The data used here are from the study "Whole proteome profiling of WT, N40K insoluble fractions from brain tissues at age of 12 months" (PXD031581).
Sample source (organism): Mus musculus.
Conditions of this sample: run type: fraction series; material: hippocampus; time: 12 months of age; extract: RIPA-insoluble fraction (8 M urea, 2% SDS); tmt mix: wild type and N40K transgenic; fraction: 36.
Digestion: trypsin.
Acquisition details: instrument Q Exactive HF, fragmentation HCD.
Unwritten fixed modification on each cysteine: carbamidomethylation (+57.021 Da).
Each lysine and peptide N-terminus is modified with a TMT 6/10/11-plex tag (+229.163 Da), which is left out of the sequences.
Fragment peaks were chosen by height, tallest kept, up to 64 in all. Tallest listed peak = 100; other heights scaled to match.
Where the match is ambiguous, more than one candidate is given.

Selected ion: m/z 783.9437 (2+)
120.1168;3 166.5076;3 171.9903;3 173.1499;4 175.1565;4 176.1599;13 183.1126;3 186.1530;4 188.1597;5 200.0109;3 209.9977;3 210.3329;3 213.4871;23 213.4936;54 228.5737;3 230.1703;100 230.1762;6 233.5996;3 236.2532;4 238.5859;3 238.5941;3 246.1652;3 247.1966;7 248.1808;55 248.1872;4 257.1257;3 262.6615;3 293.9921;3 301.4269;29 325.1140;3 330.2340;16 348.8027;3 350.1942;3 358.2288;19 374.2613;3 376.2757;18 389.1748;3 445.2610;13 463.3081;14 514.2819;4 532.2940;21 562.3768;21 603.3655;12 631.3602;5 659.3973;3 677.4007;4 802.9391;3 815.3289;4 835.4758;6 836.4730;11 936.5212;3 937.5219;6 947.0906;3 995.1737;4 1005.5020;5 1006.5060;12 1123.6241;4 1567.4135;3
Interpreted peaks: 376.2757 = y1, 463.3081 = y2, 562.3768 = y3, 677.4007 = y4, 835.4758 = y6, 936.5212 = y7, 358.2288 = b1, 445.2610 = b2, 532.2940 = b3, 631.3602 = b4, 1005.5020 = b8, 659.3973 = y4-H2O, 514.2819 = b3-H2O, 330.2340 = a1, 603.3655 = a4, 230.1703 = cleaved tag
First choice: QSSVTGTDVSK
Confidence: 99%
Calculated monoisotopic mass: 1565.8666 Da; Protein: Rho GTPase-activating protein 20 (Arhgap20, Q6IFT4); Position in protein: 759-769; Neutral mass: 1565.873 Da; Order taken from the database: G6-T7